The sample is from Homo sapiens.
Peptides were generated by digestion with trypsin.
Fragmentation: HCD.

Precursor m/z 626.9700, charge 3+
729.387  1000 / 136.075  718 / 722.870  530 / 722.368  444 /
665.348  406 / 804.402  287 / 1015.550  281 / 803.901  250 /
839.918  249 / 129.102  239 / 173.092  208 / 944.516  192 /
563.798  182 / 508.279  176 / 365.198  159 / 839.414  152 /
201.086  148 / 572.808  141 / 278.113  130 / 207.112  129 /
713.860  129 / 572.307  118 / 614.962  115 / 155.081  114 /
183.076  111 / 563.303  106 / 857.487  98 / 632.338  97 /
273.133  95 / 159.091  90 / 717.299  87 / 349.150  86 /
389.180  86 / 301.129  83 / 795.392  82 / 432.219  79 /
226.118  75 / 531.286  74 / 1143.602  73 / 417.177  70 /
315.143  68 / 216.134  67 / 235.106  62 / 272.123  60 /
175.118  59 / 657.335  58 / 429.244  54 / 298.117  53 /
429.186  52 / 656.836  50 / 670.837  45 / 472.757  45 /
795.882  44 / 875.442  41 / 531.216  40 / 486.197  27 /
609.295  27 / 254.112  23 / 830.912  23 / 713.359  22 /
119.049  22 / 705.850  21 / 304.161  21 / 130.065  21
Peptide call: EAAYNWQASKPTVQER selected as M+1
P(correct): 80%
Alternatives: EAAYN(+0.98)WQASKPTVQER (confidence 5%)
Protein's organism: Homo sapiens
Assigned peaks under the best match:
ion	m/z
imm(Y)	136.075
imm(W)	159.091
a2	173.092
y1	175.118
b2-18	183.076
b2	201.086
int AY-28	207.112
int SK	216.134
int AY	235.106
b3-18	254.112
b3	272.123
int NW-28	273.133
int YN	278.113
int NW	301.129
y2	304.161
int WQ	315.143
int AYN	349.150
y6^2	365.198
b4-18	417.177
int NWQ	429.186
y7^2	429.244
y3	432.219
y8^2	472.757
y9^2	508.279
b5-18	531.216
y4	531.286
y10-18^2	563.303
y10-17^2	563.798
y10^2	572.307
y10^2 iso1	572.808
y5	632.338
y11-17^2	656.836
y11-17^2 iso1	657.335
y11^2	665.348
y12-18^2	713.359
y12-17^2	713.860
b6-18	717.299
y12^2	722.368
y12^2 iso1	722.870
y6	729.387
y13-17^2	795.392
y13^2	803.901
y13^2 iso1	804.402
y14-17^2	830.912
y14^2	839.414
y14^2 iso1	839.918
y7	857.487
y8	944.516
y9	1015.550
y10	1143.602